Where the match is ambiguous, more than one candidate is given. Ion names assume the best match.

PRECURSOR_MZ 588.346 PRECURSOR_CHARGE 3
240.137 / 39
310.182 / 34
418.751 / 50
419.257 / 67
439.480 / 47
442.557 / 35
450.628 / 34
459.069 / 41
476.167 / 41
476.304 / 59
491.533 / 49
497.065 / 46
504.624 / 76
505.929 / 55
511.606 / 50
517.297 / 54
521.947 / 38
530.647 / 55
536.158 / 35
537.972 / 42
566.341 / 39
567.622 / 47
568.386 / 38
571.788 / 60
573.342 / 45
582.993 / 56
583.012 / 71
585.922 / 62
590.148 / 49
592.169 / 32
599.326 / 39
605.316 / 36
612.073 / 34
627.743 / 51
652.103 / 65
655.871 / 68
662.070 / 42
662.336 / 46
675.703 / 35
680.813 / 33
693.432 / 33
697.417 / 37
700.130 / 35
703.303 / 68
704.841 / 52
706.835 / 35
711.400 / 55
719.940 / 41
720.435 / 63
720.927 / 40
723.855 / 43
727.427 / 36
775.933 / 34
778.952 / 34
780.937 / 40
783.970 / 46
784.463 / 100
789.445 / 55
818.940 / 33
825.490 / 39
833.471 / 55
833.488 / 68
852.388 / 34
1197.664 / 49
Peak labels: y(2) +YK 310.182 | y(6)^2 418.751 | y(9) +FVD 1197.664 | y(9)^2 599.326 | y(10)^2 +L 655.871 | y(13)^2 +VQK 833.488 | b(12)^2 727.427 | y(8)-17^2 517.297 | y(11)-17^2 711.400
Plausible peptides:
- PVQKLFVDKIREYK: high
Formula: C83H135N21O21
Calculated monoisotopic mass: 1762.0141 Da
Backbone bonds with an ion: 5 of 13
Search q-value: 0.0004
Stretches of unproven order: V2-K4, F6-D8, K9-E12, Y13-K14

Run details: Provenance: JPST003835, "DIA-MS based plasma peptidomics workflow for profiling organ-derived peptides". In terms of species, the sample is from Mus musculus. The sample: material: liver; extract: endogenous peptide extract. Take into account that no protease digestion was applied to these peptides. Spectra from timsTOF HT.